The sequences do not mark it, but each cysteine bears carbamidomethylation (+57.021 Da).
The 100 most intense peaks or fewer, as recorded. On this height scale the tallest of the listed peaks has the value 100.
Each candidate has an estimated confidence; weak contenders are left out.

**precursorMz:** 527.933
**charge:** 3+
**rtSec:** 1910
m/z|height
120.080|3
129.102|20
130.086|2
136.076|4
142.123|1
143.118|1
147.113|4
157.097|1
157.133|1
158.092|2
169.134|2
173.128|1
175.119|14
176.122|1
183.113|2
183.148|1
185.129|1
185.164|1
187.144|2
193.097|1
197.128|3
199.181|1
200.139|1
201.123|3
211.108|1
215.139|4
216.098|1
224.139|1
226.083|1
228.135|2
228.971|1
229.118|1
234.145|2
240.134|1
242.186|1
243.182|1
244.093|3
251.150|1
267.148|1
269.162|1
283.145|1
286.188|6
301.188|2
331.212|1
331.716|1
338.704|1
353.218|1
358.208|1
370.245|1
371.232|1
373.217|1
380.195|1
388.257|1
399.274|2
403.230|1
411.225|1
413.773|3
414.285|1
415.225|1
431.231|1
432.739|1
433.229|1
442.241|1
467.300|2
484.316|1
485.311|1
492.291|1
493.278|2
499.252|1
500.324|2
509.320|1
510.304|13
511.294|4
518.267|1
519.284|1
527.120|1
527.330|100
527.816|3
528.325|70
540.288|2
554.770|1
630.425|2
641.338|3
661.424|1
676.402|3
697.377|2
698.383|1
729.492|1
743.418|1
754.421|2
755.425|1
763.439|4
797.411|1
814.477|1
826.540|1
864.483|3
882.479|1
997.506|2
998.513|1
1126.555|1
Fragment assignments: 158.092 y_1-NH3 | 175.119 y_1 | 176.122 y_1 M+1 | 200.139 a_2 | 211.108 b_2-NH3 | 228.135 b_2 | 403.230 y_3 | 432.739 y_7-H2O++ | 433.229 y_7-NH3++ | 499.252 y_8++ | 540.288 y_4 | 554.770 y_9-H2O++ | 641.338 y_5 | 754.421 y_6 | 755.425 y_6 M+1 | 882.479 y_7 | 997.506 y_8 | 998.513 y_8 M+1 | 1126.555 y_9
Suggested sequence: LNEVEDQITHIDR
Confidence: confident, 99%
Monoisotopic mass: 1580.7794 Da | Share of listed intensity explained: 10% | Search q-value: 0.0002 | Neutral mass: 1580.777 Da

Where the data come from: Digestion protease: trypsin. Instrument: Orbitrap Exploris 480; fragmentation: HCD.